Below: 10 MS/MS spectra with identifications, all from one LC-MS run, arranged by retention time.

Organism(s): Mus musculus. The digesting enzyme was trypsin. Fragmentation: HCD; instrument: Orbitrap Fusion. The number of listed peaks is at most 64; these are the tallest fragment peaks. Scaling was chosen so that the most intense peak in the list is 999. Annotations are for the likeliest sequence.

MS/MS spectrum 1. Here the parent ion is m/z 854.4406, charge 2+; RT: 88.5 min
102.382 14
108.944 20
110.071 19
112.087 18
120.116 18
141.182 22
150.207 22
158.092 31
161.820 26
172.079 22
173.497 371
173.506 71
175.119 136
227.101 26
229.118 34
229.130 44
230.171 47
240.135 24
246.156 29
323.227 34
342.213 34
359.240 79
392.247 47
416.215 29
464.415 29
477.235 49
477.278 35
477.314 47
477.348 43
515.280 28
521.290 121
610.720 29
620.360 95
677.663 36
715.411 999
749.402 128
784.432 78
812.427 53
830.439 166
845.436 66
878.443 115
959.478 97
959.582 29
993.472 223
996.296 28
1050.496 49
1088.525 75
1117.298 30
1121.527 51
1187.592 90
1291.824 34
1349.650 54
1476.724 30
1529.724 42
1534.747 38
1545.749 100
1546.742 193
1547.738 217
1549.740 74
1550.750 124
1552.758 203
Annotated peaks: 715.411 [y7] | 993.472 [b6] | 830.439 [y8] | 175.119 [y1] | 749.402 [b4] | 521.290 [b2] | 878.443 [b5] | 959.478 [y9] | 620.360 [b3] | 1187.592 [y11] | 359.240 [y3] | 1088.525 [y10] | 845.436 [precursor-18^2] | 1349.650 [b10] | 812.427 [y8-18] | 1121.527 [b8] | 1050.496 [b7] | 392.247 [b1] | 229.130 [y2-17] | 342.213 [y3-17] | 229.118 [EV internal] | 158.092 [y1-17] | 246.156 [y2] | 112.087 [R-17 immonium]
ID: [+304.2071]-SEVEEN[+0.9840]GAVEIAR
Confidence in the match: almost certain
Precursor error: +1.1 ppm
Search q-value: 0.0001
Order taken from the database: V9-E10

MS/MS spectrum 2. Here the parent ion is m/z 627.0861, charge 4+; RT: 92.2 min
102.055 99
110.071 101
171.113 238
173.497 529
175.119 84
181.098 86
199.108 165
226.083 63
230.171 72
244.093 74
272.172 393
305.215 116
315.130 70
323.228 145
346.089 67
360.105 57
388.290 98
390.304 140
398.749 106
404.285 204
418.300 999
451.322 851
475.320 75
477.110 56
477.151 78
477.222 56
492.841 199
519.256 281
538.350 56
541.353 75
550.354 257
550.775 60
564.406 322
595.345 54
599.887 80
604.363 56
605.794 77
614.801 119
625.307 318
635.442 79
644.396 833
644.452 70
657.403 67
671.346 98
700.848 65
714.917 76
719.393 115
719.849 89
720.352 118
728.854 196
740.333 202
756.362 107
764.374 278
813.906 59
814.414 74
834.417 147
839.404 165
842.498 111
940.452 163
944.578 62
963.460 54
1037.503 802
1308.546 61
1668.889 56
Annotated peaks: 451.322 [y1] | 564.406 [y2] | 764.374 [b11^2] | 728.854 [b10^2] | 614.801 [b8^2] | 720.352 [b10-17^2] | 305.215 [whole tag] | 110.071 [H immonium] | 102.055 [E immonium] | 671.346 [b9^2] | 719.849 [b10-18^2] | 635.442 [y3] | 605.794 [b8-18^2] | 814.414 [b12^2+i] | 315.130 [NEA internal] | 550.775 [b7^2] | 813.906 [b12^2]
ID: [+304.2071]-EHASNEQQLDAVNEAIK[+304.2071] as its M+1 isotope
Confidence in the match: highly likely
Not ruled out: [+304.2071]-EHASNEQQLDAVN[+0.9840]EAIK[+304.2071] (less likely)
The 1 Da shift has two readings: isotope or deamidation.
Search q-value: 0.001
Order taken from the database: E1-Q7, N13-E14

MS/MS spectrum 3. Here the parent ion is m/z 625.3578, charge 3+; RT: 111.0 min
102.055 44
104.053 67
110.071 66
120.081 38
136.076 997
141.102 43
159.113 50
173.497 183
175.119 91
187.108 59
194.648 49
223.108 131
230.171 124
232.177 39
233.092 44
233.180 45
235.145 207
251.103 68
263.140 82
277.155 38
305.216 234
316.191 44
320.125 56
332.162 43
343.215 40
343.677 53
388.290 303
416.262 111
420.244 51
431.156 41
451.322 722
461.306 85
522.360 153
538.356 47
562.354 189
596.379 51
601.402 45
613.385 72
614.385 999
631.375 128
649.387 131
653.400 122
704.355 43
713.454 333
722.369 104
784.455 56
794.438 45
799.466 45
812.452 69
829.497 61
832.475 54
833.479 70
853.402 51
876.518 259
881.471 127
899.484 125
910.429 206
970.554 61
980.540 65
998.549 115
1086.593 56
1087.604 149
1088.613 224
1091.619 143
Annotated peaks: 614.385 [y2] | 136.076 [Y immonium] | 451.322 [y1] | 713.454 [y3] | 876.518 [y4] | 305.216 [whole tag] | 235.145 [VY-28 internal] | 562.354 [b2] | 649.387 [b3] | 223.108 [SY-28 internal] | 631.375 [b3-18] | 881.471 [b5-18] | 899.484 [b5] | 998.549 [b6] | 263.140 [VY internal] | 812.452 [b4] | 251.103 [SY internal] | 980.540 [b6-18] | 970.554 [a6] | 187.108 [SV internal] | 784.455 [a4] | 596.379 [y2-18] | 159.113 [SV-28 internal] | 794.438 [b4-18] | 316.191 [b3-18^2] | 233.092 [SY-18 internal] | 102.055 [E immonium]
ID: K[+304.2071]ESYSVYVYK[+304.2071]
Confidence in the match: highly likely
Precursor error: +1.8 ppm
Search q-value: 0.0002
Order taken from the database: K1-E2

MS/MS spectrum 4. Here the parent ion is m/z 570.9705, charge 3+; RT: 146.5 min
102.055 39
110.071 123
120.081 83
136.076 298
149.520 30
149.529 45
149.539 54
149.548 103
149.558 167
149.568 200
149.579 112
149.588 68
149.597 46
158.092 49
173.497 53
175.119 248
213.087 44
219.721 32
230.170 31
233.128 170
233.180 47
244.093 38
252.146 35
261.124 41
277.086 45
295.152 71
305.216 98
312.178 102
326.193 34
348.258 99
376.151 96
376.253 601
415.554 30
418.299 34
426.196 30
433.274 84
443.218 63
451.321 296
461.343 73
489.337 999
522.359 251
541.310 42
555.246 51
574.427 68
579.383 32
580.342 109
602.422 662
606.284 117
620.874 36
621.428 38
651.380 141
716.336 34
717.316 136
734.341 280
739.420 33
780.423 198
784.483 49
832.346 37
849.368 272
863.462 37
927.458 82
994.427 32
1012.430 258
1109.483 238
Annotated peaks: 489.337 [b2] | 602.422 [b3] | 376.253 [b1] | 136.076 [Y immonium] | 734.341 [y5] | 849.368 [y6] | 1012.430 [y7] | 175.119 [y1] | 1109.483 [y8] | 233.128 [PY-28 internal] | 717.316 [y5-17] | 110.071 [H immonium] | 606.284 [y4] | 312.178 [y2] | 348.258 [a1] | 305.216 [whole tag] | 376.151 [PYD internal] | 461.343 [a2] | 295.152 [y2-17] | 574.427 [a3] | 443.218 [y3] | 555.246 [y8^2] | 158.092 [y1-17] | 261.124 [PY internal] | 244.093 [DQ internal] | 832.346 [y6-17] | 994.427 [y7-18] | 426.196 [y3-17]
ID: [+304.2071]-ALLPYDQYMHR
Confidence in the match: almost certain
Precursor error: +0.7 ppm
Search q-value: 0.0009
Termini: one end was not made by the enzyme
Order taken from the database: none

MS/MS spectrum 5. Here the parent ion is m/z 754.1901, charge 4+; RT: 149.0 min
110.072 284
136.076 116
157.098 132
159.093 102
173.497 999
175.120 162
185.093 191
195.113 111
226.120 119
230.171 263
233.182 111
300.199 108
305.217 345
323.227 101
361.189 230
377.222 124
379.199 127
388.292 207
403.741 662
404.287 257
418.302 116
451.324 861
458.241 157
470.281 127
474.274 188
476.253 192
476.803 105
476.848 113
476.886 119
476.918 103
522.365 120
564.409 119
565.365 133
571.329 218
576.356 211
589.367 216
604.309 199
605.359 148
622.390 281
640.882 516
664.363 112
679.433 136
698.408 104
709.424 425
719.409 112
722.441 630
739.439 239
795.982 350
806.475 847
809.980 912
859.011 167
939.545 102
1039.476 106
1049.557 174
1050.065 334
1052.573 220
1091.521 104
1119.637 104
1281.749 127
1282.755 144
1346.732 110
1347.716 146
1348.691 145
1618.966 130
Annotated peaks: 809.980 [b10^2] | 451.324 [y1] | 806.475 [y5] | 403.741 [y5^2] | 722.441 [y15^3] | 640.882 [b7^2] | 709.424 [y4] | 305.217 [whole tag] | 622.390 [y3] | 476.253 [PPPPS internal] | 605.359 [y3-17] | 565.365 [y2] | 1618.966 [b10] | 379.199 [PPPS internal] | 664.363 [b4]
ID: [+304.2071]-SSQGPSK[+304.2071]PQLPPPPSIPSGNK[+304.2071] as its M+1 isotope
Confidence in the match: highly likely
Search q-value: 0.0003
Order taken from the database: S1-G4, P5-S6, P8-L10, P11-I16

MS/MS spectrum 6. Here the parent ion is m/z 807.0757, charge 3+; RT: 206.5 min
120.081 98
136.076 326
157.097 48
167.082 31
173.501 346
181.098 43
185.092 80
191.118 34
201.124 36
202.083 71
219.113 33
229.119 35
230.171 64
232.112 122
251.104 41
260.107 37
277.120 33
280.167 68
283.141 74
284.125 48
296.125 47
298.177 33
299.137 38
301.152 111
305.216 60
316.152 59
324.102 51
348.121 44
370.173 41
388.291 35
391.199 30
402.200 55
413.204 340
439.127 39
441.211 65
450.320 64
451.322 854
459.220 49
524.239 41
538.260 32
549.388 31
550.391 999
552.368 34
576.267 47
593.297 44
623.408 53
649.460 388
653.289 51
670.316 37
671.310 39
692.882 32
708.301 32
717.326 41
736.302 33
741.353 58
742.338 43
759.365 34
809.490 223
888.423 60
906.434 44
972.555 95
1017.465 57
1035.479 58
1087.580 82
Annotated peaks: 550.391 [y2] | 451.322 [y1] | 649.460 [y3] | 413.204 [PSLD internal] | 136.076 [Y immonium] | 809.490 [y4] | 232.112 [C[+57.0215]V-28 internal] | 301.152 [b3] | 120.081 [F immonium] | 972.555 [y5] | 1087.580 [y6] | 185.092 [PS internal] | 283.141 [b3-18] | 202.083 [b2] | 280.167 [PSL-18 internal] | 441.211 [b5-18] | 305.216 [whole tag] | 888.423 [b10-18] | 316.152 [SLD internal] | 1035.479 [b11] | 741.353 [b9-18] | 1017.465 [b11-18] | 402.200 [b4] | 324.102 [YC[+57.0215] internal] | 459.220 [b5] | 157.097 [PS-28 internal] | 284.125 [b3-17] | 576.267 [PSLDY internal] | 906.434 [b10] | 742.338 [b9-17] | 439.127 [DYC[+57.0215] internal] | 260.107 [C[+57.0215]V internal] | 670.316 [b8-18] | 201.124 [VT internal] | 229.119 [LD internal] | 191.118 [AF-28 internal] | 759.365 [b9] | 736.302 [PSLDYC[+57.0215] internal] | 219.113 [AF internal] | 298.177 [PSL internal] | 277.120 [FE internal] | 692.882 [y9^2] | 167.082 [PS-18 internal] | 391.199 [TAAF internal]
ID: NSVTGGTAAFEPSLDYC[+57.0215]VVK[+304.2071]
Confidence in the match: almost certain
Precursor error: -0.4 ppm
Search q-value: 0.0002
Order taken from the database: N1-S2, G6-A9, P12-L14

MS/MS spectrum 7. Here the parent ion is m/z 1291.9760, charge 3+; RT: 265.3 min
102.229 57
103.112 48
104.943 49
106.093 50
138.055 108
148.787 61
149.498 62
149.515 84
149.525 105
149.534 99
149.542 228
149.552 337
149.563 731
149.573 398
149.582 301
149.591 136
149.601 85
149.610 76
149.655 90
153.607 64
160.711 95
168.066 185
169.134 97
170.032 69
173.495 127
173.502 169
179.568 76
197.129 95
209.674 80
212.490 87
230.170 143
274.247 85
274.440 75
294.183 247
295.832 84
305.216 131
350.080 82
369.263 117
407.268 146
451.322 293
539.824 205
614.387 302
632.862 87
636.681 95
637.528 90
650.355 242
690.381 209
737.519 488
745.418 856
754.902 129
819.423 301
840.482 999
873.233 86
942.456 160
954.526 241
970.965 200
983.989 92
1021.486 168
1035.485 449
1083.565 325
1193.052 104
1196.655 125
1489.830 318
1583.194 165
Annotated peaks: 840.482 [y4] | 745.418 [y10^2] | 737.519 [b1] | 1035.485 [b12^2] | 1083.565 [y6] | 1489.830 [y10] | 614.387 [y2] | 819.423 [b8^2] | 451.322 [y1] | 294.183 [PPV internal] | 650.355 [PPVIQ[+0.9840]N internal] | 954.526 [y5] | 690.381 [b6^2] | 539.824 [b4^2] | 970.965 [b11^2] | 942.456 [b10^2] | 407.268 [PPVI internal] | 305.216 [whole tag] | 754.902 [b7^2] | 1196.655 [y7] | 369.263 [b1^2] | 1193.052 [b14^2] | 169.134 [PV-28 internal] | 197.129 [PV internal] | 632.862 [b5^2]
ID: [+304.2071]-K[+304.2071]PEDWDEEMDGEWEPPVIQ[+0.9840]NPEYK[+304.2071]
Confidence in the match: highly likely
Precursor error: +3.8 ppm
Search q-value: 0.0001
Order taken from the database: P2-D4, M9-D10, W13-E14, P15-V17, P21-E22

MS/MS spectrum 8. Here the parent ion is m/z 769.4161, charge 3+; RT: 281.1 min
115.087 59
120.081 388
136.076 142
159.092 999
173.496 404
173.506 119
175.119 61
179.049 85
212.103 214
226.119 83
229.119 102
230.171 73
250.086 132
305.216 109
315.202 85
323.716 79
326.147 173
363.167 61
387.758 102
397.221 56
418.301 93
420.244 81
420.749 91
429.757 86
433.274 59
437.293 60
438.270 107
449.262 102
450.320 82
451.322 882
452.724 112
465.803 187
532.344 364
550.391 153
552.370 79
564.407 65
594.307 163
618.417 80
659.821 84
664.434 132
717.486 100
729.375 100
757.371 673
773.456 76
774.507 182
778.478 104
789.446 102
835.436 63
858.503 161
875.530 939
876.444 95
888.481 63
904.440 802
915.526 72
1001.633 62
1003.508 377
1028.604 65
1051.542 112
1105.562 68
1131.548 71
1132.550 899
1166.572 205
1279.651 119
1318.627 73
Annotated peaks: 159.092 [W immonium] | 875.530 [y5] | 1132.550 [b7] | 451.322 [y1] | 904.440 [b5] | 757.371 [b4] | 120.081 [F immonium] | 1003.508 [b6] | 212.103 [PN internal] | 326.147 [PNN internal] | 594.307 [b3] | 858.503 [y5-17] | 550.391 [y2] | 136.076 [Y immonium] | 664.434 [y3] | 305.216 [whole tag] | 438.270 [y5^2] | 778.478 [y4] | 229.119 [VE internal] | 729.375 [a4] | 876.444 [a5] | 429.757 [y5-17^2] | 420.244 [b1] | 1318.627 [b8] | 397.221 [WIP internal]
ID: [+304.2071]-N[+0.9840]SSYFVEWIPNNVK[+304.2071]
Confidence in the match: almost certain
Precursor error: +1.1 ppm
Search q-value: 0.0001
Order taken from the database: none

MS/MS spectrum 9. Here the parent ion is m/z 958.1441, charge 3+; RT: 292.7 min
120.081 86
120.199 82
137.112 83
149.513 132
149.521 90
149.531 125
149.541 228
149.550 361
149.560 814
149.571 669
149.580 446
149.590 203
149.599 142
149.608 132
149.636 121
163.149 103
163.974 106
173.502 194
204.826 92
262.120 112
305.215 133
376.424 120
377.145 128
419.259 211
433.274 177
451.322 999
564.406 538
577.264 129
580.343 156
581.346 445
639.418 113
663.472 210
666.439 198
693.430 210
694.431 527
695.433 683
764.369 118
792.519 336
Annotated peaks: 451.322 [y1] | 564.406 [y2] | 792.519 [y4] | 663.472 [y3] | 305.215 [whole tag] | 577.264 [b5] | 377.145 [b3] | 262.120 [b2] | 120.081 [F immonium]
ID: NFDSLISSNC[+57.0215]TEELENAGVEVLK[+304.2071]
Confidence in the match: highly likely
Precursor error: -1.0 ppm
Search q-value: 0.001
Order taken from the database: N1-F2, S4-L5, I6-V19

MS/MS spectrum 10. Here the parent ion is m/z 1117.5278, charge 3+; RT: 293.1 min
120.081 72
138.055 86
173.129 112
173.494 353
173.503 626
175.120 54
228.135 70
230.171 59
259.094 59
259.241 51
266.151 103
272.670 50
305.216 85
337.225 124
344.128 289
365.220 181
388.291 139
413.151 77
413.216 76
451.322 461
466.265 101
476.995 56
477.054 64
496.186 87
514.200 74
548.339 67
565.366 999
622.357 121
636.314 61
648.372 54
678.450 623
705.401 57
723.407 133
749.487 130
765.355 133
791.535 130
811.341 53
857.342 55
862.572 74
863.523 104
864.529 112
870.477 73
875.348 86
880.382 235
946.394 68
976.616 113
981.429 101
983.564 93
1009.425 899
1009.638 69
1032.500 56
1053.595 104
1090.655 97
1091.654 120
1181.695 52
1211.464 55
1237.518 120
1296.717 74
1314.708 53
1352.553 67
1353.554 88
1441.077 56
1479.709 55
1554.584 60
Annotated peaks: 565.366 [y2] | 1009.425 [b6] | 678.450 [y3] | 451.322 [y1] | 344.128 [PMD internal] | 880.382 [b5] | 765.355 [b4] | 791.535 [y4] | 1237.518 [b8] | 981.429 [a6] | 1353.554 [b9+i] | 305.216 [whole tag] | 1296.717 [y9] | 862.572 [y5] | 120.081 [F immonium] | 228.135 [IN internal] | 1009.638 [y6] | 548.339 [y2-17] | 1352.553 [b9] | 636.314 [b3] | 1181.695 [y8]
ID: [+304.2071]-GNC[+57.0215]EDEPMDSTVEDAVDGDFALINK[+304.2071] as its M+1 isotope
Confidence in the match: almost certain
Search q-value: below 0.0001
Order taken from the database: G1-C3, P7-M8, S10-V16, G18-D19